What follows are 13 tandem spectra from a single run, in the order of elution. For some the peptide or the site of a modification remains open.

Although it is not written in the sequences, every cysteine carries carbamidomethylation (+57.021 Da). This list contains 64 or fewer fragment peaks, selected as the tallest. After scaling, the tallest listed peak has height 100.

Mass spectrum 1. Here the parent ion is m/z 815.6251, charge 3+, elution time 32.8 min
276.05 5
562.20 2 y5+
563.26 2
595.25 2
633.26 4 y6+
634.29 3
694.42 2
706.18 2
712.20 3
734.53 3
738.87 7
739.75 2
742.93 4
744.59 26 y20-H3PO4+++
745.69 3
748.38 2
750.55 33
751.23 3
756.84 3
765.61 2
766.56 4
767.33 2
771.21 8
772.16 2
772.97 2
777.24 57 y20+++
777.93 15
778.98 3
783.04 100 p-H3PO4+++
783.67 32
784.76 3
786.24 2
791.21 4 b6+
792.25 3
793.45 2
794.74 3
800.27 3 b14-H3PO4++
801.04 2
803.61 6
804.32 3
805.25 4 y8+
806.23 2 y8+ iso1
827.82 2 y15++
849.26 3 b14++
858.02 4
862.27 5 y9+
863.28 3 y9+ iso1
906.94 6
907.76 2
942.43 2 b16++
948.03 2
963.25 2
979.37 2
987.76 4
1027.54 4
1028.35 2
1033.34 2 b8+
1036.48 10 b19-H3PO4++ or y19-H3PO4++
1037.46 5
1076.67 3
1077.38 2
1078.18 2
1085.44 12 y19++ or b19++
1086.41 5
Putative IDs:
#1 DCKEEENKS[Phospho]SS[Phospho]EGGDAGNDTR (confidence 35%)
#2 DCKEEENKS[Phospho]S[Phospho]SEGGDAGNDTR (confidence 30%)
#3 DCKEEENKSS[Phospho]S[Phospho]EGGDAGNDTR (confidence 30%)
Same sequence; the site is what is uncertain.
From protein: Hepatoma-derived growth factor-related protein 3 (Hdgfl3, Q9JMG7) | Residues: 169-189

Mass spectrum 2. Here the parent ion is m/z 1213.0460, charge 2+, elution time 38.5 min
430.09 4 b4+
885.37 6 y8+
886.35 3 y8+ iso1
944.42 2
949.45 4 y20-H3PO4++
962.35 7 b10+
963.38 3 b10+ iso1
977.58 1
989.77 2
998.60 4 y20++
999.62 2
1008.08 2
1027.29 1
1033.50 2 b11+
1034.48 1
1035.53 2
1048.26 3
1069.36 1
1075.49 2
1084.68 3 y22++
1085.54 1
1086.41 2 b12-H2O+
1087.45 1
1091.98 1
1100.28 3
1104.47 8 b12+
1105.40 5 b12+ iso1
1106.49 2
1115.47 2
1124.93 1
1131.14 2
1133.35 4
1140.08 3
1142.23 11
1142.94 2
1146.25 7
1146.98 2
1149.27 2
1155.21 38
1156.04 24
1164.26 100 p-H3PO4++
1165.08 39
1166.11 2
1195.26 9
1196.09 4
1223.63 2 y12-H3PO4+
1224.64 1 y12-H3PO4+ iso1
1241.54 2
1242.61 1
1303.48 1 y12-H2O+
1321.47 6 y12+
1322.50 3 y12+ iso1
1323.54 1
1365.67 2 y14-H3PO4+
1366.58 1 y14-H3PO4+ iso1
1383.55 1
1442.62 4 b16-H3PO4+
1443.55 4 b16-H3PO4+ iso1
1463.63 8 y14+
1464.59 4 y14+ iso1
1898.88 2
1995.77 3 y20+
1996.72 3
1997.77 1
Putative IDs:
#1 KEGDGSATTDAAPATS[Phospho]PKAEEPSK (confidence 80%)
#2 KEGDGSATTDAAPATSPKAEEPS[Phospho]K (confidence 5%)
Same sequence; the site is what is uncertain.
From protein: Neuromodulin (Gap43, P06837) | Residues: 81-104

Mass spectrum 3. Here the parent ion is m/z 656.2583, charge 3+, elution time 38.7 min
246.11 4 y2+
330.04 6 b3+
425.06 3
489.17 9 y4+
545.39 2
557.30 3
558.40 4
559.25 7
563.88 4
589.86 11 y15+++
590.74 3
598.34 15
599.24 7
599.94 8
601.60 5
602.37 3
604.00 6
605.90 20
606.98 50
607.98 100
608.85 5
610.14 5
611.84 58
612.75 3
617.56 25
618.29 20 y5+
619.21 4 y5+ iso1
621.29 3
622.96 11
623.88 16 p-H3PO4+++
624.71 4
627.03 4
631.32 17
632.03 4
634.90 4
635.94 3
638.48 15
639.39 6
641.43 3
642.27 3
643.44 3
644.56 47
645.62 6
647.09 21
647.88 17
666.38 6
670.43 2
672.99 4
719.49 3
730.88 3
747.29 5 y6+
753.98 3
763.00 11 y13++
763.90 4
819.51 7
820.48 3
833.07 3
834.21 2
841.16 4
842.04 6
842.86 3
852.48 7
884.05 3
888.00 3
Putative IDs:
#1 EAELSHPSS[Phospho]DSEENEAR (confidence 55%)
#2 EAELSHPS[Phospho]SDSEENEAR (confidence 25%)
#3 EAELSHPSSDS[Phospho]EENEAR (confidence 10%)
Same sequence; the site is what is uncertain.
From protein: Transient receptor potential cation channel subfamily M member 3 (Trpm3, J9SQF3) | Residues: 1612-1628

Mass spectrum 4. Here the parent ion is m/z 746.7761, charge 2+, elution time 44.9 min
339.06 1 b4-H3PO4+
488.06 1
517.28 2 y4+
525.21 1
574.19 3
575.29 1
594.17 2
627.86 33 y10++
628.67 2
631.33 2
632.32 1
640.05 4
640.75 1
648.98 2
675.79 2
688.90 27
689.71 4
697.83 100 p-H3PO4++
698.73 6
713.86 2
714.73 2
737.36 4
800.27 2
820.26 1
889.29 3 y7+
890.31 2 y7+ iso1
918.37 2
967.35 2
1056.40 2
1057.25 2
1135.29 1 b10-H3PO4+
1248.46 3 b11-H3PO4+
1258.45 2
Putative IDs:
#1 S[Phospho]APTS[Phospho]PCDQELK (confidence 98%)
Mods: phosphorylation on S1 and phosphorylation on S5 | Precursor mass error: +1.5 ppm | From protein: Protein kinase C epsilon type (Prkce, P16054) | Residues: 346-357

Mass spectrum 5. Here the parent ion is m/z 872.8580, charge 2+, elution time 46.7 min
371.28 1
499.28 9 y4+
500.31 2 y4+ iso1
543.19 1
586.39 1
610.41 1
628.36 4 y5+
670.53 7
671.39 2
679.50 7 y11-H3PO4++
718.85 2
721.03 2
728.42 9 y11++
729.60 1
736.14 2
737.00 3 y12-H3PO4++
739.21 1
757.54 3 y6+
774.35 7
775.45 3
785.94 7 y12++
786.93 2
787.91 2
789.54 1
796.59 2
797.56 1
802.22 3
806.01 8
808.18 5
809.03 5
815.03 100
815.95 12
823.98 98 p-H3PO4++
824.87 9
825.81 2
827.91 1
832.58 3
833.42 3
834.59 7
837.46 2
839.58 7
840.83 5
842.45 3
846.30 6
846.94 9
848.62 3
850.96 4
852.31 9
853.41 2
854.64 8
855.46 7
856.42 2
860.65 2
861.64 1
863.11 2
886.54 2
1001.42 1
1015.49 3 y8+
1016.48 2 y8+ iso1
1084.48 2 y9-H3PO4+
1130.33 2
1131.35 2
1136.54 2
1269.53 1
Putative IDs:
#1 SSDWSS[Phospho]EEEEPVRK (confidence 60%)
#2 SSDWS[Phospho]SEEEEPVRK (confidence 40%)
Same sequence; the site is what is uncertain.
From protein: Atlastin-1 (Atl1, Q8BH66) | Residues: 18-31

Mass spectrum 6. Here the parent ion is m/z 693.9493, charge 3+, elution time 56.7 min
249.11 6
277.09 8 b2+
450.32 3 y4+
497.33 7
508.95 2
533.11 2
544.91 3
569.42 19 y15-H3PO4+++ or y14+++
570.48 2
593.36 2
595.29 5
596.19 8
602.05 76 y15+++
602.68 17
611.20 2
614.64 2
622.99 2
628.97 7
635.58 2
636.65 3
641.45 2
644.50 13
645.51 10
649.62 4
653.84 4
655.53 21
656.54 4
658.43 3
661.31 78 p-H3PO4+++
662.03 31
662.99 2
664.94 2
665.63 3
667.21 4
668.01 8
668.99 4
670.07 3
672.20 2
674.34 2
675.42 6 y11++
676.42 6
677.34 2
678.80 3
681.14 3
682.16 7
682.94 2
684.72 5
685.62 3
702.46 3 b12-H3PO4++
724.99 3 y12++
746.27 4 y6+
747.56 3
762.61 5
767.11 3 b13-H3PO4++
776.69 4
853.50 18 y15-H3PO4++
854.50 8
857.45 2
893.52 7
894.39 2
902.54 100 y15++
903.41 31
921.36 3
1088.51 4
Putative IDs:
#1 YLPEEVAHS[Phospho]DIS[Phospho]ETSSR (confidence 70%)
#2 YLPEEVAHS[Phospho]DISETSS[Phospho]R (confidence 10%)
#3 YLPEEVAHS[Phospho]DISETS[Phospho]SR (confidence 10%)
Same sequence; the site is what is uncertain.
From protein: Glutamate receptor ionotropic, NMDA 2A (Grin2a, P35436) | Residues: 1051-1067

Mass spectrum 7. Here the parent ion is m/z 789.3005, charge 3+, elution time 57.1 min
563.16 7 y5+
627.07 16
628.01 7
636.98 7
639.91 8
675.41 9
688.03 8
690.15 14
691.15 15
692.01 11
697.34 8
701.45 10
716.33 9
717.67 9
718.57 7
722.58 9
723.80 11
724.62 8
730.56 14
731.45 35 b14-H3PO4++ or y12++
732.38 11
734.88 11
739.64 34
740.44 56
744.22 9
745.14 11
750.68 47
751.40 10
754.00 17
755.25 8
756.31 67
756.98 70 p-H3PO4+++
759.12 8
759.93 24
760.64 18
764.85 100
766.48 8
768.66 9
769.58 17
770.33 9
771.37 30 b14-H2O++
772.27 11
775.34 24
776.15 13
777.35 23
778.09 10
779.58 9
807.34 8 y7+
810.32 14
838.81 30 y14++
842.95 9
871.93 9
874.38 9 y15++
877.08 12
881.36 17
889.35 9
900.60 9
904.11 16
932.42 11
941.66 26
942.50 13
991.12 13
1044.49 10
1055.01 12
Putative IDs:
#1 FLESAAADVS[Phospho]DEDEDEDTDGR (confidence 55%)
#2 FLESAAADVSDEDEDEDT[Phospho]DGR (confidence 30%)
Same sequence; the site is what is uncertain.
From protein: Striatin (Strn, O55106) | Residues: 236-256

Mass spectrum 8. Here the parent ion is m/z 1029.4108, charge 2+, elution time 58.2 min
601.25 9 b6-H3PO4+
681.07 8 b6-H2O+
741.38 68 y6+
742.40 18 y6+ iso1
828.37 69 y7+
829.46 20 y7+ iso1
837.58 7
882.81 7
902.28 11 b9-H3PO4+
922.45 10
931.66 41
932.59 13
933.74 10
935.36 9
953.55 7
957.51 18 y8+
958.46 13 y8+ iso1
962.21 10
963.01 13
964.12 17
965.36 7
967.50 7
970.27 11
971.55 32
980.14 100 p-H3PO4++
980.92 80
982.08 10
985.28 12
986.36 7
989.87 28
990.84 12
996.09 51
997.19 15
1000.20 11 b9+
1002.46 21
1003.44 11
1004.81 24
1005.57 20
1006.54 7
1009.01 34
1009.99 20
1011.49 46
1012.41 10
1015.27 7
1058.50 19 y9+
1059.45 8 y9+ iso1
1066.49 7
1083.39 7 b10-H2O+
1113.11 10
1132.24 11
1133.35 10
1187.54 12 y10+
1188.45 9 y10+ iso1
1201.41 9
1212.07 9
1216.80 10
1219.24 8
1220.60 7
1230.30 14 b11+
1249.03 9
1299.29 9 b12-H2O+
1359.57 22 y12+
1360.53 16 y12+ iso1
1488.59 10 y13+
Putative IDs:
#1 ES[Phospho]DSAEGDETESPEQLVR (confidence 50%)
#2 ESDS[Phospho]AEGDETESPEQLVR (confidence 40%)
Same sequence; the site is what is uncertain.

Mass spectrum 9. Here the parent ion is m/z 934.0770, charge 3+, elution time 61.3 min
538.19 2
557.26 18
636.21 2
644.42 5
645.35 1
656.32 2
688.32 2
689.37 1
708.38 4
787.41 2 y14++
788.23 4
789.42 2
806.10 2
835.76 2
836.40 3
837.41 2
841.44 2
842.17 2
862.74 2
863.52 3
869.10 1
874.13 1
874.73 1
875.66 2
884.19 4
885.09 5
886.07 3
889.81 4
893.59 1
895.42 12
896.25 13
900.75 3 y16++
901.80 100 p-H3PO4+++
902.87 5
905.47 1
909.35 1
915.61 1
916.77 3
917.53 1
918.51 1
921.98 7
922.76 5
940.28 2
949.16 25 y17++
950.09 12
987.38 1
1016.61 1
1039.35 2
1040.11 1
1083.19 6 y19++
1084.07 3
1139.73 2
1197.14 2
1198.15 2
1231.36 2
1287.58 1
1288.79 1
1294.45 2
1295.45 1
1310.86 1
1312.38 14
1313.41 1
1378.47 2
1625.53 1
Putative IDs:
#1 T[Phospho]PEDIST[Phospho]PPEGTKPCLQTPVTSER (confidence 80%)
#2 T[Phospho]PEDIS[Phospho]TPPEGTKPCLQTPVTSER (confidence 20%)
Same sequence; the site is what is uncertain.
From protein: Ankyrin-2 (Ank2, Q8C8R3) | Residues: 3739-3762

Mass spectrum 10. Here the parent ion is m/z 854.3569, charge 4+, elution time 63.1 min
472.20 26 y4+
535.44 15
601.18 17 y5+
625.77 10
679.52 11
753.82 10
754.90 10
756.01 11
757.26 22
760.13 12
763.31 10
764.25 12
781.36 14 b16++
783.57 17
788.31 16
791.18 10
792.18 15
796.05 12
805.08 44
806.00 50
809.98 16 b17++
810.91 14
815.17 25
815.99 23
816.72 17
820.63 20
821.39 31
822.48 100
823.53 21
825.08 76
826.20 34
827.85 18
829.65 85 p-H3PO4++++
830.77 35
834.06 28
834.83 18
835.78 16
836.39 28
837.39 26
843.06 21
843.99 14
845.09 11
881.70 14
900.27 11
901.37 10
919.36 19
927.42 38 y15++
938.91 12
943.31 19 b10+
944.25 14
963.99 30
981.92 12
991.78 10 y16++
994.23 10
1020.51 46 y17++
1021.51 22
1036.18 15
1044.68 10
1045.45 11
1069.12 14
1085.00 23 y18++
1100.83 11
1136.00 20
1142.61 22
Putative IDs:
#1 GSAESPDEGITTTEGEGECEQT[Phospho]PEELEPVEK (confidence 90%)
Mods: phosphorylation on T22 | Precursor mass error: +3.5 ppm | From protein: Microtubule-associated protein 1B (Map1b, P14873) | Residues: 884-914

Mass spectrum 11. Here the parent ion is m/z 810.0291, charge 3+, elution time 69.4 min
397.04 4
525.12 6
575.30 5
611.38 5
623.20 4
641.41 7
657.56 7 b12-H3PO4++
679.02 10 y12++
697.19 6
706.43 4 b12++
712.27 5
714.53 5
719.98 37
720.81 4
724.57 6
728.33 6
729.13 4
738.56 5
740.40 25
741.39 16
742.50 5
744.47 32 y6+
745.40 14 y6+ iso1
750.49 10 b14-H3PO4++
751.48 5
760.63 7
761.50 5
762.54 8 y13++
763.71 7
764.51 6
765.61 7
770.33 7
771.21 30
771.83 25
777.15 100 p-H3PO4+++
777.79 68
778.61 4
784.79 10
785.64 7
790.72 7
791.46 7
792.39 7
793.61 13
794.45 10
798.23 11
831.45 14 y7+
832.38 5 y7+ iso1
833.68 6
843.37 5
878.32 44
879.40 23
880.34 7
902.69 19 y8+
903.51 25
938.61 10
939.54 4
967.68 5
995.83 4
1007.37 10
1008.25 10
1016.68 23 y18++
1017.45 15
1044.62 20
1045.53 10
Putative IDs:
#1 SKT[Phospho]PPSNLS[Phospho]PIEDASPTEELR (confidence 35%)
#2 S[Phospho]KTPPSNLS[Phospho]PIEDASPTEELR (confidence 35%)
#3 SKTPPS[Phospho]NLS[Phospho]PIEDASPTEELR (confidence 20%)
Same sequence; the site is what is uncertain.
From protein: Protein bassoon (Bsn, O88737) | Residues: 1100-1120

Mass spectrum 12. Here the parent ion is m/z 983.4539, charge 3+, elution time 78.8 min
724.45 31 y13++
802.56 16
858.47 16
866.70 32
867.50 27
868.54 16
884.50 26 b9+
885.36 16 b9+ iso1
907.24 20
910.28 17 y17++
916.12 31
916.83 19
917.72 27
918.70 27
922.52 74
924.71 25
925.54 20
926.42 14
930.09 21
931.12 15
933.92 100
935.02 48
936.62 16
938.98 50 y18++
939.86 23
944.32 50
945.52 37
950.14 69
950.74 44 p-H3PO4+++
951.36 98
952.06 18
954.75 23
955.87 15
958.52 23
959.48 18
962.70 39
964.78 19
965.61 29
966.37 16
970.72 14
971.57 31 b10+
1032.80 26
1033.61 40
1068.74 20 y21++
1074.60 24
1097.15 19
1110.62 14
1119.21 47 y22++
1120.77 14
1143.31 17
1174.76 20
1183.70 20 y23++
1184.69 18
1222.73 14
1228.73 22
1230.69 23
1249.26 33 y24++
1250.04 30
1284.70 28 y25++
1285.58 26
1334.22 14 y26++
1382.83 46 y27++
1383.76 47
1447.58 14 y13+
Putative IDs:
#1 SPPVAMETASTGMAAVPDALDHS[Phospho]PSSTLK (confidence 60%)
#2 SPPVAMETASTGMAAVPDALDHSPS[Phospho]STLK (confidence 15%)
#3 SPPVAMETASTGMAAVPDALDHSPSS[Phospho]TLK (confidence 10%)
#4 SPPVAMETASTGMAAVPDALDHSPSST[Phospho]LK (confidence 5%)
Same sequence; the site is what is uncertain.
From protein: Reticulon-1 (Rtn1, Q8K0T0) | Residues: 70-98

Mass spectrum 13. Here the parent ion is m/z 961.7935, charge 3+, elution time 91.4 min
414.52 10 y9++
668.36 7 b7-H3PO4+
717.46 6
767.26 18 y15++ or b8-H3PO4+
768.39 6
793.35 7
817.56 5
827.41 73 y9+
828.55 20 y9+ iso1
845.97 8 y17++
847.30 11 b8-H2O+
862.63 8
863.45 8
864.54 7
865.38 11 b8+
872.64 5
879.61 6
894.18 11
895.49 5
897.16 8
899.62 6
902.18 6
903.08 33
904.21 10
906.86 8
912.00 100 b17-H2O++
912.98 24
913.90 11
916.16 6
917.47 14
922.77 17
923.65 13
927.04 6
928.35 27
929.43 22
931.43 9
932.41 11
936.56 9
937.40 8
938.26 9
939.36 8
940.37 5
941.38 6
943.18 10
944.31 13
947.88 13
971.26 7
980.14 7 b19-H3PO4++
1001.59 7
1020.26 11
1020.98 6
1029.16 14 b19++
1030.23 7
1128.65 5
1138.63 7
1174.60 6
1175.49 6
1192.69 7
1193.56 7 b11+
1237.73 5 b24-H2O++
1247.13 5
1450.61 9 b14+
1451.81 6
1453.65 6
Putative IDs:
#1 TEAVS[Phospho]PTVSQLSAVFENSEPPGALTSGK (confidence 80%)

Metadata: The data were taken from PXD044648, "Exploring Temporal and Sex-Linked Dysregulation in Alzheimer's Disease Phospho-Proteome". Organism of origin: Mus musculus. The sample: material: hippocampus; time: 9 months of age; extract: TiO2-enriched phosphopeptides. Digested with trypsin. Acquired on LTQ Orbitrap Elite with CID. Expect fragment mass errors of up to 0.5 m/z.